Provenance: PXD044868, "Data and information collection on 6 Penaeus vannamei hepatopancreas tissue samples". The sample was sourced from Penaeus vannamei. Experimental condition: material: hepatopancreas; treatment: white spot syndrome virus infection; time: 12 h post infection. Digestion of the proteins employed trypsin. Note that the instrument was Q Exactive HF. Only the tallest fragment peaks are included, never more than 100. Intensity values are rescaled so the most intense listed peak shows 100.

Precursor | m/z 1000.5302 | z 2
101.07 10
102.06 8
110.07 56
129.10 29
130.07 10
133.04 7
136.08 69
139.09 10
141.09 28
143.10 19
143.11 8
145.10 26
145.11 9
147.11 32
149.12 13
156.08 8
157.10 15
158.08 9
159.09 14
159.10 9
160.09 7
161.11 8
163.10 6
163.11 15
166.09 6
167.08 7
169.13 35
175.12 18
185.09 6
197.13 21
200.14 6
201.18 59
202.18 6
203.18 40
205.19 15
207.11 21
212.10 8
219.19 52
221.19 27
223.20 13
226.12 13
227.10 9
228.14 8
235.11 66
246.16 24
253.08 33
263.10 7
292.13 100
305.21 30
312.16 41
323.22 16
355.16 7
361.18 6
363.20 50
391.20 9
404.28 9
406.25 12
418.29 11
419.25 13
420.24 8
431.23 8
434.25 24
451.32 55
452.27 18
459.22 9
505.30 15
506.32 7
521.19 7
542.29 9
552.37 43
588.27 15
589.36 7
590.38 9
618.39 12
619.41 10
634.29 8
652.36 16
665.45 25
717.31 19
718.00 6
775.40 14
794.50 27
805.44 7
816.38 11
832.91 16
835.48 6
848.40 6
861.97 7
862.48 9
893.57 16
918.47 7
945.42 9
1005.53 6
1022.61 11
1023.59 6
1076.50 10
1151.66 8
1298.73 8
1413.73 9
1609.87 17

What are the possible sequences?
YAGVPVDFEEVEITK(itraq8) (0.99)

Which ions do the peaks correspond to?
102.06 [Imm-E]; 136.08 [Imm-Y]; 207.11 [a2]; 228.14 [internal-AGV]; 235.11 [b2]; 292.13 [b3]; 312.16 [internal-PVD]; 363.20 [a4]; 391.20 [b4]; 451.32 [y1]; 459.22 [internal-PVDF]; 521.19 [internal-DFEE]; 552.37 [y2]; 588.27 [internal-PVDFE]; 665.45 [y3]; 717.31 [internal-PVDFEE]; 794.50 [y4]; 805.44 [y11 2+]; 893.57 [y5]; 1022.61 [y6]; 1151.66 [y7]; 1298.73 [y8]; 1413.73 [y9]; 1609.87 [y11]